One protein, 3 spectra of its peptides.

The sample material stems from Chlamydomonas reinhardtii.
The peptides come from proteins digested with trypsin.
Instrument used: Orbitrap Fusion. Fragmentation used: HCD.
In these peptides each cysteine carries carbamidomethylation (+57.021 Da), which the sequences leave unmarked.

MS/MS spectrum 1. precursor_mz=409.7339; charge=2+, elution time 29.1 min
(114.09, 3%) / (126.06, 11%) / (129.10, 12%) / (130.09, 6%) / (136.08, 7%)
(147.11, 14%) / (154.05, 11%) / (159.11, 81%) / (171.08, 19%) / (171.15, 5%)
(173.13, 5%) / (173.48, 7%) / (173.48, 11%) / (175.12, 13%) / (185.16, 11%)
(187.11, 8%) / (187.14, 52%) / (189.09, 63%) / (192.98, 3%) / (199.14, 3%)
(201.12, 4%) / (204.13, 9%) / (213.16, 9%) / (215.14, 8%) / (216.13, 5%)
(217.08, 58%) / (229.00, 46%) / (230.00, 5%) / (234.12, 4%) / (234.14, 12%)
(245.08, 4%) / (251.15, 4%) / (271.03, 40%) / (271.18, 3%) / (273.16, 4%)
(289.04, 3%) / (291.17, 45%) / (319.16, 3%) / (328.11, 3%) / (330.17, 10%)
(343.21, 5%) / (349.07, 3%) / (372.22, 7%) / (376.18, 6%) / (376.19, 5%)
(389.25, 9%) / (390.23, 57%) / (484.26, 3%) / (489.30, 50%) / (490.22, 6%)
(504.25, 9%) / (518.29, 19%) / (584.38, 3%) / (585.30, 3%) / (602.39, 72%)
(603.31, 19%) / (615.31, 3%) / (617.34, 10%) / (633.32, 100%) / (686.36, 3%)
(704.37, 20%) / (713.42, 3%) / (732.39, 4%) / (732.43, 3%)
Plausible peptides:
  SEIVVGSK (0.99)
Interpreted peaks: 602.39 y(6), 189.09 a(2), 217.08 b(2), 390.23 y(4), 489.30 y(5), 291.17 y(3), 147.11 y(1), 234.14 y(2), 129.10 y(1)-H2O, 330.17 b(3), 187.11 y(4)-NH3++, 372.22 y(4)-H2O, 130.09 y(1)-NH3, 216.13 y(2)-H2O, 273.16 y(3)-H2O, 584.38 y(6)-H2O, 713.42 y(7)-H2O
Probable co-eluting peptide: SVDETLR (2+), giving 175.12 y(1), 389.25 y(3), 518.29 y(4), 633.32 y(5), 732.39 y(6)

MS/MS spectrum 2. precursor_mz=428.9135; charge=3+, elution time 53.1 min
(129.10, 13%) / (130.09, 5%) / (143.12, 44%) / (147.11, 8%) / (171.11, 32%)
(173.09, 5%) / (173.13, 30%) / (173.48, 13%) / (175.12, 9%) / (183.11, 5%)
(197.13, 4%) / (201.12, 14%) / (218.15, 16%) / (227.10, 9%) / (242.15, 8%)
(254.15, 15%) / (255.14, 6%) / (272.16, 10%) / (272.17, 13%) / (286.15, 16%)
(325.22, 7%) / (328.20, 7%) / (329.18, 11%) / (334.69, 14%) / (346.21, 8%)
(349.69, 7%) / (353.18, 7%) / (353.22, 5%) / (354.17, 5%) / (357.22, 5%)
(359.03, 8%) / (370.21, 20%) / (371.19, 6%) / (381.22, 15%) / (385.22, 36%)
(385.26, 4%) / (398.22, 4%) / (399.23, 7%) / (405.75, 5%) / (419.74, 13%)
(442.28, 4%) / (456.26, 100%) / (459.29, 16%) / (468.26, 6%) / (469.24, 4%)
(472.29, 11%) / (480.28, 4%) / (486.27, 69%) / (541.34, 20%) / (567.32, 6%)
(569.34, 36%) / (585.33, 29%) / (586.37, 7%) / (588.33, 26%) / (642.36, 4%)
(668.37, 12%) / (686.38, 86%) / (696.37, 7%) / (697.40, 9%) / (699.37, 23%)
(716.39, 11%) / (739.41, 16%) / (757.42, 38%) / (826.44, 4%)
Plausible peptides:
  RVEALQELQAK (0.99)
Interpreted peaks: 456.26 b(4), 385.22 b(3), 569.34 b(5), 588.33 y(5), 699.37 y(6)-NH3, 541.34 a(5), 459.29 y(4), 218.15 y(2), 201.12 y(2)-NH3, 129.10 y(1)-H2O, 329.18 y(3)-NH3, 716.39 y(6), 697.40 b(6), 147.11 y(1), 346.21 y(3), 328.20 y(3)-H2O, 349.69 y(6)-H2O++, 353.18 LQE-H2O internal, 371.19 LQE internal, 130.09 y(1)-NH3, 357.22 a(3), 826.44 b(7)

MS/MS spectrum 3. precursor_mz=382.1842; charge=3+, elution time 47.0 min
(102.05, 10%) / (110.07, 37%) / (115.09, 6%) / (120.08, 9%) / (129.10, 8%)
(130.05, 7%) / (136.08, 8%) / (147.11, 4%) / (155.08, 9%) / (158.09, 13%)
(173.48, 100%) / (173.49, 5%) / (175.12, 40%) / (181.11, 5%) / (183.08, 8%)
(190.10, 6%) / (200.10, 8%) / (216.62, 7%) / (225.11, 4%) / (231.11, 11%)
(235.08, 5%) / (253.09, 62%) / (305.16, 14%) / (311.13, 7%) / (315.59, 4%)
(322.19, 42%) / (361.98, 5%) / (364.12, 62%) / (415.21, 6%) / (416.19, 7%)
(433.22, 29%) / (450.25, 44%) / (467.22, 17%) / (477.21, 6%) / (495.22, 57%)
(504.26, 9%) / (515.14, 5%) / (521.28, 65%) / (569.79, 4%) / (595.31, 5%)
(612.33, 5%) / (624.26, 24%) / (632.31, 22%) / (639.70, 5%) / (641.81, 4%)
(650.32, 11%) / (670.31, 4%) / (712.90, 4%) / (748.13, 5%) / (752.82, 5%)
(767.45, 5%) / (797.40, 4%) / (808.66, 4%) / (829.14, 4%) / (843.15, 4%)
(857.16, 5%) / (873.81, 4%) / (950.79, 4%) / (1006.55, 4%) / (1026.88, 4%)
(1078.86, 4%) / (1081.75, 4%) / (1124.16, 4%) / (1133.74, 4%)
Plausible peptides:
  HDELEAQFR (0.99)
Interpreted peaks: 521.28 y(4), 253.09 b(2), 364.12 b(3)-H2O, 495.22 b(4), 450.25 y(3), 322.19 y(2), 175.12 y(1), 110.07 immonium H, 433.22 y(3)-NH3, 624.26 b(5), 632.31 y(5)-H2O, 467.22 a(4), 305.16 y(2)-NH3, 158.09 y(1)-NH3, 650.32 y(5), 102.05 immonium E, 120.08 immonium F, 504.26 y(4)-NH3, 200.10 AQ internal, 477.21 b(4)-H2O, 235.08 b(2)-H2O

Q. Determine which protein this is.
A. Uncharacterized protein (CHLRE_09g416350v5, A8J513).

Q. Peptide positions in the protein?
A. RVEALQELQAK (37-47), HDELEAQFR (48-56), SEIVVGSK (78-85).

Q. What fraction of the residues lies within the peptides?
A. They cover 28 of 334 residues (8%).